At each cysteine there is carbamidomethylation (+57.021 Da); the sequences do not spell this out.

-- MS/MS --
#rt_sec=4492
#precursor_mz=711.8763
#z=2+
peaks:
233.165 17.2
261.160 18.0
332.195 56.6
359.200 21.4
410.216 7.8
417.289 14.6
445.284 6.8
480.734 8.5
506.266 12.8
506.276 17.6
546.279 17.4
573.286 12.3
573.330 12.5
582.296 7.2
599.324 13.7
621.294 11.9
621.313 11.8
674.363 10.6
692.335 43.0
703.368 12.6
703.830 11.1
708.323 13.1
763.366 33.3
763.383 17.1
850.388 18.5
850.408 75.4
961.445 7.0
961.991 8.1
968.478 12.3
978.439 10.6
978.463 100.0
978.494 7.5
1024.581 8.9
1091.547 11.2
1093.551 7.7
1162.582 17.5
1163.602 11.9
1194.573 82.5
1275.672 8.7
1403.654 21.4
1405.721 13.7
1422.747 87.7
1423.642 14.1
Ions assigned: 359.200 (y3) | 506.276 (y4) | 621.294 (y5) | 692.335 (y6) | 763.366 (y7) | 850.408 (y8) | 978.463 (y9) | 1091.547 (y10) | 546.279 (y10(2+)) | 1162.582 (y11) | 1275.672 (y12) | 261.160 (b2) | 332.195 (b3) | 445.284 (b4) | 573.330 (b5) | 961.445 (y9-NH3) | 480.734 (y9-H2O(2+)) | 573.286 (y11-NH3(2+)) | 233.165 (a2) | 417.289 (a4) | 703.368 (p-NH3(2+))
Matches: {"FIAIQSAADFPSR": "confident, 99%"}
PTMs: none
Precursor mass error: +5.4 ppm
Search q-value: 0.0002
From protein: Uncharacterized protein (A0A6M4B741)
Residues: 284-296
Observed mass: 1421.738 Da
Residues whose order the peaks leave open: P11-R13

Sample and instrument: For digestion, trypsin was used. MS instrument: timsTOF HT.